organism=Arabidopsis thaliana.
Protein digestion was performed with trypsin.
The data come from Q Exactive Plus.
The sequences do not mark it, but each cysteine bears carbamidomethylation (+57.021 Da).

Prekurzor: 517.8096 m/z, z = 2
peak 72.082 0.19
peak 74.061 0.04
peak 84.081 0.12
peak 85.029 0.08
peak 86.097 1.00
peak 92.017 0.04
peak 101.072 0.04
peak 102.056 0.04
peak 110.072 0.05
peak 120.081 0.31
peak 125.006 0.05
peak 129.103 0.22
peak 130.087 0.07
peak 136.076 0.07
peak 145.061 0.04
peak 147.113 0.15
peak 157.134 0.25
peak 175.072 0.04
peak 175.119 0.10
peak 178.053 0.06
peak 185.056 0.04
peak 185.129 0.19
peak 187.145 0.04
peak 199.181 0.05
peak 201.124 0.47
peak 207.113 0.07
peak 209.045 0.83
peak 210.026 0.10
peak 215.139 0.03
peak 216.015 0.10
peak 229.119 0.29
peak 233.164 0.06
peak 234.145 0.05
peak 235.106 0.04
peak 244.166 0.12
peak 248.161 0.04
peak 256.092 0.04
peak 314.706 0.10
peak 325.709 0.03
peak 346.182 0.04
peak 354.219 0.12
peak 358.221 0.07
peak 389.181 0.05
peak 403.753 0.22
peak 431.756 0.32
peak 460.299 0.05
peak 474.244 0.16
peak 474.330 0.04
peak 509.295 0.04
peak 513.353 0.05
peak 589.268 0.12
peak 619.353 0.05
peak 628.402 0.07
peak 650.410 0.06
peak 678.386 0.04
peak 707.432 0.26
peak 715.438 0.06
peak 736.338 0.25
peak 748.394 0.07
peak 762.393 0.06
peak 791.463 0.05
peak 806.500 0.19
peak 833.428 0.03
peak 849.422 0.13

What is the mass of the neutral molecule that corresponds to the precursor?
Taking the proton mass 1.00728 off the m/z and then multiplying by 2 gives 1033.605 Da.

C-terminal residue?
That is lysine (K).

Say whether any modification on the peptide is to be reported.
No, none.

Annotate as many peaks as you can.
y1 147.113, y2 244.166, y4 513.353, y5 650.410, y5(2+) 325.709, y6 707.432, y6(2+) 354.219, y7 806.500, y7(2+) 403.753, y8(2+) 460.299, b2 229.119, y1-H2O 129.103, y1-NH3 130.087, a2 201.124, p-NH3(2+) 509.295, imm. V 72.082, imm. K-NH3 84.081, imm. L/I 86.097, imm. H 110.072

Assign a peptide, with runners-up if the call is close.
DIVGHRLPK
Conf.: confident, 99%

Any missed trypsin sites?
1, after R6.

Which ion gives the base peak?
The peak at m/z 86.097 is imm. L/I: the immonium ion of leucine or isoleucine.